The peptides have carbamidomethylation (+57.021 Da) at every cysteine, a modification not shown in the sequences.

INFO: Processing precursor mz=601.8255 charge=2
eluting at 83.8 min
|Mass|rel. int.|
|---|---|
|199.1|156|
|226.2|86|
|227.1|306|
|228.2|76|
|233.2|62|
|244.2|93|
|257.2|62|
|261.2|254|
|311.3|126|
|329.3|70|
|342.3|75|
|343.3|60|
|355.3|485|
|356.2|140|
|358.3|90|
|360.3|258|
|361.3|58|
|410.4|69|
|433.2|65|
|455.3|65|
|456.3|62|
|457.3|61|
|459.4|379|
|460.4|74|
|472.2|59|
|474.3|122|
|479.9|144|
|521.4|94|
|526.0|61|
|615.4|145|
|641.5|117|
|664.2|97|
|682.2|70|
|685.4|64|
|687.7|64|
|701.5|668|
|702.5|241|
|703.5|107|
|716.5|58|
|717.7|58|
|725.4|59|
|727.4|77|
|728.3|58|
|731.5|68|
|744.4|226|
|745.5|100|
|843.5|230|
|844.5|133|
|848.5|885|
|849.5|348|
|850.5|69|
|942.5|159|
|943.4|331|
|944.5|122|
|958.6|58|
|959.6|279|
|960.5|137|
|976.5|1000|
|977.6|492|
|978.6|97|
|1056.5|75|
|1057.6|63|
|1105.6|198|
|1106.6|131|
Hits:
  PEQFIEVVNK - almost certain, 99%
Modified residues: none
Molecular formula: C55H87N13O17
Matched intensity: 75%
Bond coverage: 9 of 9
Order not fixed by the main ion series: none
Ions assigned: a_2 199.1, b_2 227.1, y_2-17 244.2, y_2 261.2, b_3 355.3, b_3 M+1 356.2, y_3 360.3, y_3 M+1 361.3, y_4 459.4, y_4 M+1 460.4, a_4 474.3, y_8-18(2+) 479.9, b_5 615.4, y_6 701.5, y_6 M+1 702.5, b_6-17 727.4, b_6 744.4, b_6 M+1 745.5, b_7 843.5, b_7 M+1 844.5, y_7 848.5, y_7 M+1 849.5, b_8 942.5, y_8-18 958.6, y_8-17 959.6, y_8-17 M+1 960.5, y_8 976.5, y_8 M+1 977.6, b_9 1056.5, b_9 M+1 1057.6, y_9 1105.6, y_9 M+1 1106.6

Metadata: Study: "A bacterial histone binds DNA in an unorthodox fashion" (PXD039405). Conditions of this sample: organism: Bdellovibrio bacteriovorus; material: cells; extract: sucrose gradient top fraction (soluble cytosolic proteins); method: LTQ Orbitrap Velos, CID, 120 min stepped gradient. The protease here was trypsin. The peptide ions were fragmented by CID. Fragments were measured at unit resolution, so match them within 0.5 m/z.